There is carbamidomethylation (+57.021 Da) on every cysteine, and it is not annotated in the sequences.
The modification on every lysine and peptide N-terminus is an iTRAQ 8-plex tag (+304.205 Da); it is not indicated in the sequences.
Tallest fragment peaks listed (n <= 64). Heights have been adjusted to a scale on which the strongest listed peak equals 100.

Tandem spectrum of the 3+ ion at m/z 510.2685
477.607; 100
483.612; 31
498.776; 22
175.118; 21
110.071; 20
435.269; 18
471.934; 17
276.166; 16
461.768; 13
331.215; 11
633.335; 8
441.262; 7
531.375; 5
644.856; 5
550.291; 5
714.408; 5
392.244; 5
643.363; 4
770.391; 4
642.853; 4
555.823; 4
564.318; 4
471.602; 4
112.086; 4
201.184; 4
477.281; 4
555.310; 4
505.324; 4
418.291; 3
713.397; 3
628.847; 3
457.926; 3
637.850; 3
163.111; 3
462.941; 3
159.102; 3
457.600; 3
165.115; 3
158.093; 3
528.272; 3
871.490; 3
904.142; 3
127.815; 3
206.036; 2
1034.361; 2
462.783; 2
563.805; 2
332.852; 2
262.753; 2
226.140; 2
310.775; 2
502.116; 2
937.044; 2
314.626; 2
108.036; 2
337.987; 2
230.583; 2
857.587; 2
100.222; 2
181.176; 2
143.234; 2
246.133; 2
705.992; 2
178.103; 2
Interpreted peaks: 175.118 y1 +R, 435.269 y3 +LF, 550.291 y4 +D, 392.244 b1 +S, 505.324 b2 +L, 331.215 b3++ +R, 158.093 y1-NH3, 633.335 y5-H3PO4, 770.391 y6-H3PO4, 441.262 b5-H3PO4++, 498.776 b6-H3PO4++, 555.310 b7-H3PO4++, 628.847 b8-H3PO4++, 477.607 precursor-H3PO4+++, 110.071 imm. H, 112.086 imm. R-NH3
Possible peptides:
1. SLRHT(+79.97)DLFR (confident, 99%)
Chemical formula: C57[13C]7H106N20[15N]O20P | Precursor error: -1.9 ppm | Explained intensity: 53% | Observed mass: 1527.784 Da | Residues the ladder does not order: H4-T5, L7-F8

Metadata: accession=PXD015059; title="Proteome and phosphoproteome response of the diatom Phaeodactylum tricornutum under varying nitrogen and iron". Organism(s): Phaeodactylum tricornutum. Conditions of this sample: material: cells; fraction: fraction 2. Note that the instrument was LTQ Orbitrap Velos.